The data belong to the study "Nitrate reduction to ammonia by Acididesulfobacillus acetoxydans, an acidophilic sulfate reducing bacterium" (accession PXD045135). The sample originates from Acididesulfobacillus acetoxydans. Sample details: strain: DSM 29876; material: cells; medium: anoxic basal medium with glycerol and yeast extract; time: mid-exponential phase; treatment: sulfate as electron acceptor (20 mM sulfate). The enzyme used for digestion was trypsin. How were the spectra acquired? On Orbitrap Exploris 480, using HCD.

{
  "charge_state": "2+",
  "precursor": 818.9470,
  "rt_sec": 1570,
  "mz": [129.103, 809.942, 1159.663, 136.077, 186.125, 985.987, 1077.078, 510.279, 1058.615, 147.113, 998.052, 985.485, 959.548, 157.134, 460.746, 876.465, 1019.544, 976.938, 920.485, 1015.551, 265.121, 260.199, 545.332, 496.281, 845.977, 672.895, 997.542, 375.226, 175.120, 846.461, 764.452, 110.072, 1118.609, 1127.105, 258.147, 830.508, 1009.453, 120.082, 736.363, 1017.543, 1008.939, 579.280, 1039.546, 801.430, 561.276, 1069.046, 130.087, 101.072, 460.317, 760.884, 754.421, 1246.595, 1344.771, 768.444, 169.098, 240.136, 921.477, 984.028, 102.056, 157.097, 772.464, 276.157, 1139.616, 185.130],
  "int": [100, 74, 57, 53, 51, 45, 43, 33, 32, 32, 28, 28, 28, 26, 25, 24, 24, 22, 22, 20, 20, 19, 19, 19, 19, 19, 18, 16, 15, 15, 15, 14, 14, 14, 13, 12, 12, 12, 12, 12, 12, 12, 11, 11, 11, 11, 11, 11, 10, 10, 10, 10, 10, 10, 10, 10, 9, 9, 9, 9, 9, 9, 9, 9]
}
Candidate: EYGKTVEEQLSILK
Probability correct: 0.99
Alternative assignments: none close
Mods: none; Chemical formula: C73H121N17O25; Theoretical neutral mass: 1635.8720 Da; Error: +4.6 ppm; Share of listed intensity explained: 41%; Bonds covered: 9 of 13; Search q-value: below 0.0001; From protein: Tyrosine--tRNA ligase (tyrS, A0A8S0XV30); Taxon: Acididesulfobacillus acetoxydans
Annotation: 101.072 Imm-Q; 102.056 a1; 129.103 y1-H2O; 130.087 y1-NH3; 136.077 Imm-Y; 147.113 y1; 260.199 y2; 265.121 a2; 460.317 y4; 561.276 b5-H2O; 579.280 b5; 672.895 y12²⁺; 754.421 y13²⁺; 809.942 precursor-H2O²⁺; 830.508 y7; 959.548 y8; 1058.615 y9; 1159.663 y10; 1246.595 b11-H2O; 1344.771 y12